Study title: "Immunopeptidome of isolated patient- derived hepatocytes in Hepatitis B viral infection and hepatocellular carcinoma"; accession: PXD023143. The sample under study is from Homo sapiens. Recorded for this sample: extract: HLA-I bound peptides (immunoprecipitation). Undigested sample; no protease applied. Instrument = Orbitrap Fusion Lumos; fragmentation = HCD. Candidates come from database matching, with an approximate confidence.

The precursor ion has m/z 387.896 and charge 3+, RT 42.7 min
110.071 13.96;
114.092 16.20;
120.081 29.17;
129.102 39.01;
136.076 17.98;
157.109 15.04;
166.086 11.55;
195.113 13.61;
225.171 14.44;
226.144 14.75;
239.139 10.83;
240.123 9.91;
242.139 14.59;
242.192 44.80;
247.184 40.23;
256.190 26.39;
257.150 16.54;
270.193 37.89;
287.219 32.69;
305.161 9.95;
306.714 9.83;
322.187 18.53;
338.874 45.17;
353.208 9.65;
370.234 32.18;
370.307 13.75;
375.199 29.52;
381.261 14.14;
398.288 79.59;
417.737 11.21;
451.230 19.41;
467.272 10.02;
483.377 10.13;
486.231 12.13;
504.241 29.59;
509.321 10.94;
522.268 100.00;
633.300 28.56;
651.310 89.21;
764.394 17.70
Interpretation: RIKLEAERF
P(correct): 99%
Could also be: none in contention
Modifications: none
Formula: C52H88N16O14
Theoretical neutral mass: 1160.6666 Da
Explained intensity: 52%
Cleavages seen: 7 of 8
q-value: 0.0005
Ions assigned: {"y1": 166.086, "y2": 322.187, "y3": 451.230, "y4": 522.268, "y5": 651.310, "y6": 764.394, "b2": 270.193, "b3": 398.288, "b4^2": 256.190, "y2-NH3": 305.161, "y5-H2O": 633.300, "b3-NH3": 381.261, "b4-H2O^2": 247.184, "internal EAER": 486.231, "F immonium": 120.081}